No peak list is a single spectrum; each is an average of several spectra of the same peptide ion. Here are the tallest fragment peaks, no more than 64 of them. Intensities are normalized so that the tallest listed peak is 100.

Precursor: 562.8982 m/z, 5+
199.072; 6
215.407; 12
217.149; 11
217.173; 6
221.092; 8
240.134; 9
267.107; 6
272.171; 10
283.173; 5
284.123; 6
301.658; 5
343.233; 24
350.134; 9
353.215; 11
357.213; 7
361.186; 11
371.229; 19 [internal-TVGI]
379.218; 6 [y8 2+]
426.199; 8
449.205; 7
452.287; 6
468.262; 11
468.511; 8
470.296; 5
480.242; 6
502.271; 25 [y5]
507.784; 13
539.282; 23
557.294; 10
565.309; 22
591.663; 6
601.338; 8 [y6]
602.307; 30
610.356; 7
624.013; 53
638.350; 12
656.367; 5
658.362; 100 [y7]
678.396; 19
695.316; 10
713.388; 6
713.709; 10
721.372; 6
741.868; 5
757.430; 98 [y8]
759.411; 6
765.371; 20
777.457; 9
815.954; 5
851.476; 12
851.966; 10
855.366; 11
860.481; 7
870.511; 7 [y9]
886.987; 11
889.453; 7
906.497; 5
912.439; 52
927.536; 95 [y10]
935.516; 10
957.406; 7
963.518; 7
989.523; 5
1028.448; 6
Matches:
#1 LM[+15.9949]LAERDGFSLYDRTVGIVGVGNVGR, probability 90%
Modified residues: oxidation on M2
Formula: C122H200N36O38S
Explained intensity: 36%
Bonds covered: 6 of 25
Source protein: Erythronate-4-phosphate dehydrogenase (pdxB, P05459)
Protein positions: 104-129
Species: Escherichia coli
Residues the ladder does not order: L1-V16, G22-R26

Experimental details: Species: Escherichia coli. Fragmentation was done with HCD.